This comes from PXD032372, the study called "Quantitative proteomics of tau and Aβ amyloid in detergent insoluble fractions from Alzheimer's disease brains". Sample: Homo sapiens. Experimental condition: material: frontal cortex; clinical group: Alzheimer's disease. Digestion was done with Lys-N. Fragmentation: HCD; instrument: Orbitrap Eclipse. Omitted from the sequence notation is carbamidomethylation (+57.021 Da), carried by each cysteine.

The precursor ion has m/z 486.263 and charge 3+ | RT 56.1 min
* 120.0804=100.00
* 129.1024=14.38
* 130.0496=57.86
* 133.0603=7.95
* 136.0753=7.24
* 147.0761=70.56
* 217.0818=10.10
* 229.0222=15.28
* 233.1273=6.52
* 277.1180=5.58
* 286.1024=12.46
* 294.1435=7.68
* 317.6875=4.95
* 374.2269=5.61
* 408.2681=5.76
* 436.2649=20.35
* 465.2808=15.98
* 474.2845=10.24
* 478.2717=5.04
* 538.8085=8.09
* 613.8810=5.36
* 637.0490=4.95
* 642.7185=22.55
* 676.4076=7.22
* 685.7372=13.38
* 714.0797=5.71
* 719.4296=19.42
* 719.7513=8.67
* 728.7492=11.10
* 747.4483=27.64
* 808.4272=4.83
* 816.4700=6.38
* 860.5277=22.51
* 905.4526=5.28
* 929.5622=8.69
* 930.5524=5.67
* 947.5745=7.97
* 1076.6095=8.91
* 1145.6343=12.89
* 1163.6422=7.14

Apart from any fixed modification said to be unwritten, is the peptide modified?
No, none.

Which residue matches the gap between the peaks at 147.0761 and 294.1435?
The two peaks differ by 147.0674; this matches phenylalanine (F), residue mass 147.0684.

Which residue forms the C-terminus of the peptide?
Q, glutamine.

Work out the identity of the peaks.
120.0804 -> imm. F, 147.0761 -> y1, 130.0496 -> y1-NH3, 747.4483 -> b7, 860.5277 -> b8, 436.2649 -> b4, 465.2808 -> b9-H2O++, 1145.6343 -> b11-H2O, 474.2845 -> b9++, 217.0818 -> SE internal, 1076.6095 -> b10, 929.5622 -> b9-H2O, 538.8085 -> b10++, 947.5745 -> b9, 294.1435 -> y2, 1163.6422 -> b11, 408.2681 -> a4, 930.5524 -> b9-NH3, 374.2269 -> b7++, 277.1180 -> y2-NH3, 317.6875 -> b6++

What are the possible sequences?
KGIHPTIISESFQ
Est. probability: 99%

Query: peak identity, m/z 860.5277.
The ion observed at m/z 860.5277 is b8. It represents the first 8 residues (KGIHPTII), charge 1+.